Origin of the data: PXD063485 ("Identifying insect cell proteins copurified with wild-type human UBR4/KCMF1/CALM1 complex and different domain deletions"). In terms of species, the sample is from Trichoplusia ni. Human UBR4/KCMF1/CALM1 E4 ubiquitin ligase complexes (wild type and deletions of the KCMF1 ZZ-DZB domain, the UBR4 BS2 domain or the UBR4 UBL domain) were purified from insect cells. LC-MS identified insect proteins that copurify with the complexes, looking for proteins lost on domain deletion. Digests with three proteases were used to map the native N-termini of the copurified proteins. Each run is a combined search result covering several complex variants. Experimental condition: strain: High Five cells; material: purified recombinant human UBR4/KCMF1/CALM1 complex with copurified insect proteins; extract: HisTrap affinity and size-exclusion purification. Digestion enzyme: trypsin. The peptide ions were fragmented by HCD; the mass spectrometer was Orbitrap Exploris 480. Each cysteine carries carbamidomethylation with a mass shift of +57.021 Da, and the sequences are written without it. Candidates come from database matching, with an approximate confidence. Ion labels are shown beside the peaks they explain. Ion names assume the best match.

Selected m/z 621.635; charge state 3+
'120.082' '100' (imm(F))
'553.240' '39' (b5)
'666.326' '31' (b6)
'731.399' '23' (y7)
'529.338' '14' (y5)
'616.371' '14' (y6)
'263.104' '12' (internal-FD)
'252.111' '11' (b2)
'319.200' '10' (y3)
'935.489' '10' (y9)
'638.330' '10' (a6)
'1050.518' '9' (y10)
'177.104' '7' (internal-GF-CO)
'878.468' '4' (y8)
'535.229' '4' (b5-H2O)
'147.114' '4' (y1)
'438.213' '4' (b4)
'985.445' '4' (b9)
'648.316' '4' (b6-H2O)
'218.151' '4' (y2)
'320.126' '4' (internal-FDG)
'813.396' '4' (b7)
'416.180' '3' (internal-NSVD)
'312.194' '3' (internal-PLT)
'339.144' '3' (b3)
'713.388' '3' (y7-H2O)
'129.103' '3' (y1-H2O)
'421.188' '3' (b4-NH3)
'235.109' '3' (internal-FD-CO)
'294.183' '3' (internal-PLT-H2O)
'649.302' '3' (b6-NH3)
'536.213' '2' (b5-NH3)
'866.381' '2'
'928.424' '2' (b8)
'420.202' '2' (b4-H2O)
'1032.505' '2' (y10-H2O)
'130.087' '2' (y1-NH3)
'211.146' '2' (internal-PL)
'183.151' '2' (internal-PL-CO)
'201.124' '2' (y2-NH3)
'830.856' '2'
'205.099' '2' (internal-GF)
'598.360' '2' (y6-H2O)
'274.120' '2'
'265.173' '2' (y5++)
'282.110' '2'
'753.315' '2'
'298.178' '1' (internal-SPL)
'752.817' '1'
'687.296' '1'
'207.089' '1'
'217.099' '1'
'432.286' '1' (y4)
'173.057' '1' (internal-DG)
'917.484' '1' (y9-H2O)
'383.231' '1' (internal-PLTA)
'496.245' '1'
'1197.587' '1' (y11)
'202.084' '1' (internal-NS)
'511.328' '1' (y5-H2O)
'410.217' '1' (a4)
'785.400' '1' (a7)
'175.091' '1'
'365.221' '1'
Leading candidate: HNSVDIFDGFDSPLTAK
Match confidence: near certain
Chemical formula: C83H123N21O28
Intensity explained: 96%
Neutral mass: 1861.883 Da